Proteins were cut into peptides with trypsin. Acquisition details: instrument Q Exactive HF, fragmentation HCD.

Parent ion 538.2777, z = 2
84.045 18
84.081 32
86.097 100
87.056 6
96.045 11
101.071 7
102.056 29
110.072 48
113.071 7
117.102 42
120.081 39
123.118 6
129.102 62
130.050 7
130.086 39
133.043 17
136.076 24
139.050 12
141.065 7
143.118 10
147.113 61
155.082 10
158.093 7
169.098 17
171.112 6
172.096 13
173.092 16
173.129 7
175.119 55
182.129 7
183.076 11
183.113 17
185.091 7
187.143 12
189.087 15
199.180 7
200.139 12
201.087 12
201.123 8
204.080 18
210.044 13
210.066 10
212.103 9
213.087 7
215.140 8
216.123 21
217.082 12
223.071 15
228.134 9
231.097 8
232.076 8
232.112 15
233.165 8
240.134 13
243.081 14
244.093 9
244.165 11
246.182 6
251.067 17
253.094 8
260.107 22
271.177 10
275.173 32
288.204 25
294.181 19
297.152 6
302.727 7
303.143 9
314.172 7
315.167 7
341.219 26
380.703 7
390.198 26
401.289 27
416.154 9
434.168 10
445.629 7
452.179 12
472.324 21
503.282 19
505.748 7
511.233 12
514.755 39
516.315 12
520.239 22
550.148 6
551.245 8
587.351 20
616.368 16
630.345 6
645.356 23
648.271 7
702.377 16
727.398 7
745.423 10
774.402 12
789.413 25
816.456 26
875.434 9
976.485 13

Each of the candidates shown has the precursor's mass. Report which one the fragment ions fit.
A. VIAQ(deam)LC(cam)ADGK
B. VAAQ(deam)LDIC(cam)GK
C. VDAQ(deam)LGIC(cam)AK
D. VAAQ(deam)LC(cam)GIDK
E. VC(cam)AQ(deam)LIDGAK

Option: E; peptide: VC(cam)AQ(deam)LIDGAK. Totals of matched b and y ions: 3 for A, 3 for B, 2 for C, 3 for D and 9 for E.

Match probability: 0.99
Fragment matches:
mz,ion
84.081,K-NH3 immonium
86.097,L/I immonium
129.102,y1-H2O
130.086,y1-NH3
133.043,C(cam) immonium
147.113,y1
200.139,y2-H2O
201.123,y2-NH3
232.112,a2
244.093,DGA internal
260.107,b2
275.173,y3
303.143,a3
314.172,AQ(deam)L internal
390.198,y4
503.282,y5
616.368,y6
727.398,y7-H2O
745.423,y7
816.456,y8
976.485,y9